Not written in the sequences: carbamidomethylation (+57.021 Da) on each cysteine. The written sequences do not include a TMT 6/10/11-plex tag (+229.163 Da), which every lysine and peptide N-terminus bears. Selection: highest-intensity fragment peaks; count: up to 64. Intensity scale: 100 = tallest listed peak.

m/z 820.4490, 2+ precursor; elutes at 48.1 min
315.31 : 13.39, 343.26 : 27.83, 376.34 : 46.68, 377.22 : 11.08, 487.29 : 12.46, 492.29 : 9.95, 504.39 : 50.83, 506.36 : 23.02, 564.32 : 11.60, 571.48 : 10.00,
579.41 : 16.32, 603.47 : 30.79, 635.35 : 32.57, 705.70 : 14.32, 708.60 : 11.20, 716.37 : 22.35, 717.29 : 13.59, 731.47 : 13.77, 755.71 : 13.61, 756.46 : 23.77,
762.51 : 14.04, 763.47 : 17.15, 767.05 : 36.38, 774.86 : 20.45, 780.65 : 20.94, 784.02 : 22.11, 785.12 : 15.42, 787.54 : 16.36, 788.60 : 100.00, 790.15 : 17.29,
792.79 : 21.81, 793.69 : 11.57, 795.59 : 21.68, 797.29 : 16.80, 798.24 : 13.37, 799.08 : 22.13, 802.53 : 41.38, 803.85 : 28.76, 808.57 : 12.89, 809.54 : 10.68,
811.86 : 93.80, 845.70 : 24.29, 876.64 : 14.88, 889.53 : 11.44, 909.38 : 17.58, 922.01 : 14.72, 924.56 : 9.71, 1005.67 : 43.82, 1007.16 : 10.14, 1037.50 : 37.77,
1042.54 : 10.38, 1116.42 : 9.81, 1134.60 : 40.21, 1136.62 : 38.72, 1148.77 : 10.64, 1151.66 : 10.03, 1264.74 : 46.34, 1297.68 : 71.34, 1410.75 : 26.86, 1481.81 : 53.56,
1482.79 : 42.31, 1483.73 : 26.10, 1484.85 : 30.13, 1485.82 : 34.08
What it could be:
1. IYECNQVQK (99%)
Mods: only the fixed ones; Molecular formula: C66[13C]8H120N16[15N]2O21S; Theoretical neutral mass: 1638.8805 Da; Matched intensity: 42%; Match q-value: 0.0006; Protein: Zinc finger protein 766 (ZNF766, Q5HY98); Stretches of unproven order: none
What each peak is: 315.31 -> a1; 343.26 -> b1; 376.34 -> y1; 377.22 -> y1 isotope; 487.29 -> y2-NH3; 504.39 -> y2; 506.36 -> b2; 603.47 -> y3; 635.35 -> b3; 731.47 -> y4; 811.86 -> parent-H2O^2+; 845.70 -> y5; 909.38 -> b5; 1005.67 -> y6; 1037.50 -> b6; 1134.60 -> y7; 1136.62 -> b7; 1264.74 -> b8; 1297.68 -> y8

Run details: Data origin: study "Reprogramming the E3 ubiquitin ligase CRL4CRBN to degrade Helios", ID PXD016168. Material from Homo sapiens was analysed. Sample details: run type: fraction series; strain: Jurkat; material: cells; health: T-cell acute lymphoblastic leukemia cell line; time: 4 hours; tmt channels: vehicle (DMSO) x3, ALV1 1 µM, ALV2 1 µM; fraction: 22. Proteins were cut into peptides with trypsin. Mass spectrometer: Orbitrap Fusion Lumos. Fragmentation method: CID. MS2 resolution: low (0.5 m/z tolerance).